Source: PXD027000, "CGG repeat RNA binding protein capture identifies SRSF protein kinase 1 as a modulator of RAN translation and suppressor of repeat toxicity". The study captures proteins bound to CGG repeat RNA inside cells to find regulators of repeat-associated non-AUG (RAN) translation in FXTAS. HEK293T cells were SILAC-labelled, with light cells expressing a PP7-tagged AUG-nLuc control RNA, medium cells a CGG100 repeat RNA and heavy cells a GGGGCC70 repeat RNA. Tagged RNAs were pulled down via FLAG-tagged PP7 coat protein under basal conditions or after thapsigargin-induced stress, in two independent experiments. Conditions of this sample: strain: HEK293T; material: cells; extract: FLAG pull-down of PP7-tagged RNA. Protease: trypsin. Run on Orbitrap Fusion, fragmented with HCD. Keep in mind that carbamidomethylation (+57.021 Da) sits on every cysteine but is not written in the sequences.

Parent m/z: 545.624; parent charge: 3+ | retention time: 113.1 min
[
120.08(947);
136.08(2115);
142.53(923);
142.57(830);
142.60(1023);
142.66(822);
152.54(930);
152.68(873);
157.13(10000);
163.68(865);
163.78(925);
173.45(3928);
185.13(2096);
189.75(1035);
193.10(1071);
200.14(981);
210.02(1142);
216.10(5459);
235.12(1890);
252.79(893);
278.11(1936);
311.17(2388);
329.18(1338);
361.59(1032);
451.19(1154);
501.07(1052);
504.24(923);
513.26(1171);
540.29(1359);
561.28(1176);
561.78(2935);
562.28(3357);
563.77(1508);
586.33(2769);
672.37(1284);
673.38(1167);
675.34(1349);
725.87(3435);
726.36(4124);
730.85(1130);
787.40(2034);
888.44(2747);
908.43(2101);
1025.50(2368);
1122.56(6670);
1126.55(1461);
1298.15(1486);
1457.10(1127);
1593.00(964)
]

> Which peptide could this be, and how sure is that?
ALTNLPHTDFTLCK[Label:2H(4)] (probable, 90%)

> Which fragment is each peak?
{"120.08": "F immonium", "157.13": "a2+", "185.13": "b2+", "216.10": "int TN", "235.12": "int PH", "311.17": "y2+", "329.18": "int LTN", "451.19": "int PHTD", "513.26": "y8++", "561.78": "y9++", "562.28": "y9++ 13C", "672.37": "y5+", "675.34": "y11++", "725.87": "y12++", "726.36": "y12++ 13C", "787.40": "y6+", "888.44": "y7+", "1025.50": "y8+", "1122.56": "y9+"}

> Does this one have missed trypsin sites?
No missed sites.